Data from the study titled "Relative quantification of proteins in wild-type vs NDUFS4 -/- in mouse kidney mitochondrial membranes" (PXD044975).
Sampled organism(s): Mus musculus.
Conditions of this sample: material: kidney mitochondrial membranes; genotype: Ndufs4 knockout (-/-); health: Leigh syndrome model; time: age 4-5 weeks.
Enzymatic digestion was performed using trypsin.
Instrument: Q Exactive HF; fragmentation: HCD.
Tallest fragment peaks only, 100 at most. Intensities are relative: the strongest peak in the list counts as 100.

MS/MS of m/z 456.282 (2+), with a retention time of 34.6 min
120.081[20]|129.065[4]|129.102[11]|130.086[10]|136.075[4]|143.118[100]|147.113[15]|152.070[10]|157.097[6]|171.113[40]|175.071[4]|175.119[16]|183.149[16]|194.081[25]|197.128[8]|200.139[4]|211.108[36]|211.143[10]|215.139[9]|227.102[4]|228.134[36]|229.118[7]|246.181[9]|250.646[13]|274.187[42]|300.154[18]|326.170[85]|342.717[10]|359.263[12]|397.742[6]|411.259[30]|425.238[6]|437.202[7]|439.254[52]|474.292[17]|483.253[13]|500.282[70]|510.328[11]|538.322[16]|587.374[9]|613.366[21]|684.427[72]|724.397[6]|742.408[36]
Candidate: VQPLDLVK (confidence 99%)
Mods: none
Calculated mass: 910.5488 Da
Matched intensity: 42%
Order not fixed by the main ion series: V1-Q2
Peaks accounted for: 129.10 y1-H2O, 130.09 y1-NH3, 147.11 y1, 200.14 a2, 211.11 b2-NH3, 228.13 b2, 246.18 y2, 326.17 int(PLD), 342.72 y6(2+), 359.26 y3, 397.74 y7-H2O(2+), 439.25 int(PLDL), 474.29 y4, 538.32 int(PLDLV), 587.37 y5, 684.43 y6